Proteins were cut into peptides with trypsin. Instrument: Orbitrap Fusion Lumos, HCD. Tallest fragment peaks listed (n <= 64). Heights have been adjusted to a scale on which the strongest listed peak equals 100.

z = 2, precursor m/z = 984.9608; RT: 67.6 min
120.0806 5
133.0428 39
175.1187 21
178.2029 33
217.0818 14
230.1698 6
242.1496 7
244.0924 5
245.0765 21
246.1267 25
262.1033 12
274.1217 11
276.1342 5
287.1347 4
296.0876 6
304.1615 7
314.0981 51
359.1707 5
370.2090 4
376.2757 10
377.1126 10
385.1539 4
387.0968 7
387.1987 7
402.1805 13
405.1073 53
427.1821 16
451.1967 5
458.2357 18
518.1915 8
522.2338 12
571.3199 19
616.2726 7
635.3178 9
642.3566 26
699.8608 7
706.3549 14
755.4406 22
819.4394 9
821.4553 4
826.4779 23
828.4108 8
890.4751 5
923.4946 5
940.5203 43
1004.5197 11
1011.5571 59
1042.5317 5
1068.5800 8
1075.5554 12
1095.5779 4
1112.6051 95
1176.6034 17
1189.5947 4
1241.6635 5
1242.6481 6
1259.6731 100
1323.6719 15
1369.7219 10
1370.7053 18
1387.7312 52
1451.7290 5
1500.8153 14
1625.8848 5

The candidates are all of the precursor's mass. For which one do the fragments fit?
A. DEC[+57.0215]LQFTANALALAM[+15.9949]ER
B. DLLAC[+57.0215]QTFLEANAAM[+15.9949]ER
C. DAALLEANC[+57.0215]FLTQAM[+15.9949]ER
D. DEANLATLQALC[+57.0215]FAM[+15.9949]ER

Final answer: A, DEC[+57.0215]LQFTANALALAM[+15.9949]ER. Matched b and y ions by option: 16 for A, 4 for B, 4 for C and 6 for D.

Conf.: 0.99
Ions assigned: 120.0806 Imm-F | 133.0428 Imm-C(cam) | 175.1187 y1 | 217.0818 a2 | 245.0765 b2 | 287.1347 y2-NH3 | 304.1615 y2 | 370.2090 int. ANAL | 377.1126 a3 | 387.0968 b3-H2O | 387.1987 y3-CH4SO | 402.1805 int. C[+57.0215]LQ | 405.1073 b3 | 451.1967 y3 | 458.2357 y4-CH4SO | 518.1915 b4 | 522.2338 y4 | 571.3199 y5-CH4SO | 635.3178 y5 | 642.3566 y6-CH4SO | 706.3549 y6 | 755.4406 y7-CH4SO | 819.4394 y7 | 826.4779 y8-CH4SO | 890.4751 y8 | 940.5203 y9-CH4SO | 1004.5197 y9 | 1011.5571 y10-CH4SO | 1075.5554 y10 | 1112.6051 y11-CH4SO | 1176.6034 y11 | 1259.6731 y12-CH4SO | 1323.6719 y12 | 1387.7312 y13-CH4SO | 1451.7290 y13 | 1500.8153 y14-CH4SO